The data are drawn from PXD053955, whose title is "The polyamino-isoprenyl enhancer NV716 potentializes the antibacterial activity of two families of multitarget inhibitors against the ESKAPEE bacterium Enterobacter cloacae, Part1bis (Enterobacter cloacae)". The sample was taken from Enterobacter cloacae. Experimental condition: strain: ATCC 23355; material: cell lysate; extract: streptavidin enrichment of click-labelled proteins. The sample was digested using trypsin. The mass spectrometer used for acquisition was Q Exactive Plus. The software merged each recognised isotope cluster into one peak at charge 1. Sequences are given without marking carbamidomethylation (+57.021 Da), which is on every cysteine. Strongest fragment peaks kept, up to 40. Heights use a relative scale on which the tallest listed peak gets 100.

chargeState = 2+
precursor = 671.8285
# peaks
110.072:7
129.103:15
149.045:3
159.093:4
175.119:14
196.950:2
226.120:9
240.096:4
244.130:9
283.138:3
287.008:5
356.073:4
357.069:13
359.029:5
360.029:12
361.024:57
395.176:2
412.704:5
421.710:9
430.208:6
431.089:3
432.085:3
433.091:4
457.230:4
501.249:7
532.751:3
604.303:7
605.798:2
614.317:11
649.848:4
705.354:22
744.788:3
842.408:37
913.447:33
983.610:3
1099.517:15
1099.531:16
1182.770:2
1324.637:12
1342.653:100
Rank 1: DKWAHTSVQDR
P(correct): 99%
Modified residues: none
Molecular formula: C57H87N19O19
Bond coverage: 7 of 10
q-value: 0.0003
Precursor neutral mass: 1341.642 Da
Assigned peaks: y1 +R 175.119; y5 604.303; y6 +T 705.354; y7 +H 842.408; y7 2+ 421.710; y8 +A 913.447; y8 2+ 457.230; y9 +W 1099.531; y10 2+ +K 614.317; b2 +DK 244.130; b3 +W 430.208; b4 +A 501.249; y7-H2O 2+ 412.704; y10-NH3 2+ 605.798; b2-H2O 226.120; p 1342.653; Imm-H 110.072; Imm-W 159.093